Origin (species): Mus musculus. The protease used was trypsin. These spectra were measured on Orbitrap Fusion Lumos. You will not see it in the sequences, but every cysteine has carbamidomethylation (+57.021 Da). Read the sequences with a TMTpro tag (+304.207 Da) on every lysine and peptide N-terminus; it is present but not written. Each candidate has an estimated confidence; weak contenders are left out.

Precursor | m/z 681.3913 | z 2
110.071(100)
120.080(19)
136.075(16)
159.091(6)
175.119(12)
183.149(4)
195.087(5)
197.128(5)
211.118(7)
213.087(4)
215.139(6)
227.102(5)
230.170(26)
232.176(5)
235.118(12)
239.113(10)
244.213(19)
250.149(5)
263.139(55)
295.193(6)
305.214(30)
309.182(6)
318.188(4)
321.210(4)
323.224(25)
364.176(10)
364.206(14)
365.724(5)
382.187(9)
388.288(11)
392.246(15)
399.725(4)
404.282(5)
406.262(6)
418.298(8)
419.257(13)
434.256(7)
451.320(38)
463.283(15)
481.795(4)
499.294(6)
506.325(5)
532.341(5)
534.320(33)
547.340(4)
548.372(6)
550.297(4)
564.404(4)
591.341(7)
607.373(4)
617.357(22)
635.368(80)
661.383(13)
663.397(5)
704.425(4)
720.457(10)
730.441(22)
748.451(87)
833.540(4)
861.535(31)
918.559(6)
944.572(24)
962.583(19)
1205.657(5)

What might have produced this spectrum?
SAATLITHPF 99%

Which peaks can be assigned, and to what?
110.071: imm H, 748.451: b5, 635.368: b4, 263.139: y2, 534.320: b3, 861.535: b6, 305.214: intact tag, 944.572: b7-H2O, 617.357: b4-H2O, 730.441: b5-H2O, 962.583: b7, 120.080: imm F, 392.246: b1, 463.283: b2, 364.206: y6²⁺, 235.118: int HP, 720.457: a5, 239.113: int TH, 382.187: y3-H2O, 211.118: int TH-CO, 215.139: int TL, 197.128: int TL-H2O, 506.325: a3, 833.540: a6, 607.373: a4